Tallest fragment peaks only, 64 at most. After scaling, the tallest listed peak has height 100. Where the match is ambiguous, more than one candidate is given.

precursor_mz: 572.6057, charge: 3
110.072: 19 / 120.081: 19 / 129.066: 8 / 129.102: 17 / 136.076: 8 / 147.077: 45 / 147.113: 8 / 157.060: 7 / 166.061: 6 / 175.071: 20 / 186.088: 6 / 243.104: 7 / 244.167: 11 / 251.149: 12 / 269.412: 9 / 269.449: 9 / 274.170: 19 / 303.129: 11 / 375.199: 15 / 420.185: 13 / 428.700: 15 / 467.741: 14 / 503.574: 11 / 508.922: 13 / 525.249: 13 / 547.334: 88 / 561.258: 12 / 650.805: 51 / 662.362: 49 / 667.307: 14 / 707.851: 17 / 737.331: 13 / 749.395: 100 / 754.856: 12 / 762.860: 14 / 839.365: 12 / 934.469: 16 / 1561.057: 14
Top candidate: SSQIHNN[+0.9840]GQSDFRPK
Probability: 95%
Modifications: deamidation on N7 | Theoretical neutral mass: 1714.8023 Da | Precursor mass error: -4.1 ppm | Observed mass: 1714.795 Da | Order not shown by the fragments: H5-N6, F12-R13
Ions assigned: 749.395 y6, 547.334 y4, 650.805 y11(2+), 662.362 y5, 147.077 a2, 175.071 b2, 110.072 imm. H, 274.170 y4(2+), 120.081 imm. F, 129.102 y1-H2O, 934.469 y8, 375.199 y6(2+), 667.307 b6, 762.860 y13-NH3(2+), 467.741 y8(2+), 525.249 y9(2+), 420.185 b8(2+), 251.149 int. IH, 839.365 b8, 303.129 b3, 244.167 y2, 147.113 y1, 157.060 b2-H2O, 186.088 int. GQ

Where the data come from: Taxonomy: Homo sapiens. Fragmented using HCD.